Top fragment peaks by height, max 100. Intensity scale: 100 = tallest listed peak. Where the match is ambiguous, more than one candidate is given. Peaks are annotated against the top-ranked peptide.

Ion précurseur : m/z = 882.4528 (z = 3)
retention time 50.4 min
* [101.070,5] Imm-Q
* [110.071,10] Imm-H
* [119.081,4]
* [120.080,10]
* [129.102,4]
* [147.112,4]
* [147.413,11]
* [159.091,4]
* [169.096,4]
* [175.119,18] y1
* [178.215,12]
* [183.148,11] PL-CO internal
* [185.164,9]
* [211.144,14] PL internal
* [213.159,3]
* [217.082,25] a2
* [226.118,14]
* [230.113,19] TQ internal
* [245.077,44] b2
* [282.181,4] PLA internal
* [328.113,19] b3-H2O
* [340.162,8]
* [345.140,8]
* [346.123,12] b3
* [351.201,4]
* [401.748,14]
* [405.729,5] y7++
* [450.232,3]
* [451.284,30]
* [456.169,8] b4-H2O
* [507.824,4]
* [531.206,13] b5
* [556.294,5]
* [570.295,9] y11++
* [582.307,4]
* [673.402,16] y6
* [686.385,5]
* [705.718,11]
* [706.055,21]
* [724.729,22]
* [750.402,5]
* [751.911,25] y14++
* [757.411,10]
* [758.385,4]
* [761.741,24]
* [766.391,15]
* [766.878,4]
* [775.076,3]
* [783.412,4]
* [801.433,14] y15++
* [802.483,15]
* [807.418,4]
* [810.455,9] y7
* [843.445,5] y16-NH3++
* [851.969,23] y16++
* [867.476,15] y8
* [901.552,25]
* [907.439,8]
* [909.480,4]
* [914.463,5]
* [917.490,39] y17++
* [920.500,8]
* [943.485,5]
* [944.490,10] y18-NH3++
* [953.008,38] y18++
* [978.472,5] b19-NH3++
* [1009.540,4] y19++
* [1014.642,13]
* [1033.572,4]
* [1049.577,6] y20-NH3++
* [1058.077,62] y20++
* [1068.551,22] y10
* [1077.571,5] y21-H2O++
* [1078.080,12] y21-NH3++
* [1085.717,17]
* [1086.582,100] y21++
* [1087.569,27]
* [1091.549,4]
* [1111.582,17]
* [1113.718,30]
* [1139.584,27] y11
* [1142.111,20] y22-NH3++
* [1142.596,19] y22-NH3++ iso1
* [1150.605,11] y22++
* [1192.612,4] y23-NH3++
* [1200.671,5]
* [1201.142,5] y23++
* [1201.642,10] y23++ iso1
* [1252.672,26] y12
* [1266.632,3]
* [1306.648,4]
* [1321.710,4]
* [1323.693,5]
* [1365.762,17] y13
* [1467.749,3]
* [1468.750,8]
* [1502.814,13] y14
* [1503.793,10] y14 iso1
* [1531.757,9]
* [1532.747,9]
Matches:
* DETQGPLAMTVHLLANSGHGSLLQR	0.99
Modifications: none
Calculated mass: 2644.3391 Da
Precursor error: -1.0 ppm
Matched intensity: 60%
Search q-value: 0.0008
Measured neutral mass: 2644.337 Da
Order not fixed by the main ion series: D1-E2, N16-S17, G20-Q24

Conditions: The sample: run type: standard; material: synthetic tryptic peptide pool. Which instrument and fragmentation? Orbitrap Fusion ETD and HCD. The peptides are synthetic standards.